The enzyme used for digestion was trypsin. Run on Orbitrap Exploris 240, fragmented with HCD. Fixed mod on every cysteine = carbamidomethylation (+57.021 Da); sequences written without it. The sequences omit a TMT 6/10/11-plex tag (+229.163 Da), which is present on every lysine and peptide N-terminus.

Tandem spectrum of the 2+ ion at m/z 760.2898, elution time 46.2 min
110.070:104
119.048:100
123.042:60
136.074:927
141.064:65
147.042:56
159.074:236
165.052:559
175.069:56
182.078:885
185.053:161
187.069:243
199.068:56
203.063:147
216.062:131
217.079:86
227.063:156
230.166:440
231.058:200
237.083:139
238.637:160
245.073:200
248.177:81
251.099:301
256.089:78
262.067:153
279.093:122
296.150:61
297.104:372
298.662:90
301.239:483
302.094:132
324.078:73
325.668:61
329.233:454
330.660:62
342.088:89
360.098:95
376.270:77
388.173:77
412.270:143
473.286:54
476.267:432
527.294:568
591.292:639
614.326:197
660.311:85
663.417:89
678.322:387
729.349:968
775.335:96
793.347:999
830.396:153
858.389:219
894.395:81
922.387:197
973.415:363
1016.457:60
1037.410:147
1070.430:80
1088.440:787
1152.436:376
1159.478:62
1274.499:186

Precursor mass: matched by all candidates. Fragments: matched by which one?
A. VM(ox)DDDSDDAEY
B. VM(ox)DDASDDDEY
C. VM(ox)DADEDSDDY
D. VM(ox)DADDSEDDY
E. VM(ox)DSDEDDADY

E. The b and y ion matches total 4 for A, 4 for B, 5 for C, 5 for D and 10 for E.

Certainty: near certain
Fragment annotation: imm. Y 136.074; internal-DA-CO 159.074; internal-DS-CO 175.069; y1 182.078; internal-DS-H2O 185.053; internal-DA 187.069; internal-DS 203.063; internal-DE-CO 217.079; internal-DE-H2O 227.063; cleaved tag 230.166; internal-DD 231.058; internal-DE 245.073; y2-H2O 279.093; y2 297.104; a1 301.239; internal-DDA 302.094; b1 329.233; internal-DED-H2O 342.088; internal-DED 360.098; b2-CH4SO 412.270; b2 476.267; b3-CH4SO 527.294; b3 591.292; b4-CH4SO 614.326; b4-H2O 660.311; b4 678.322; b5-CH4SO 729.349; b5-H2O 775.335; b5 793.347; b6-CH4SO 858.389; a6 894.395; b6 922.387; b7-CH4SO 973.415; b7 1037.410; b8-CH4SO 1088.440; b8 1152.436; b9-CH4SO 1159.478; b10-CH4SO 1274.499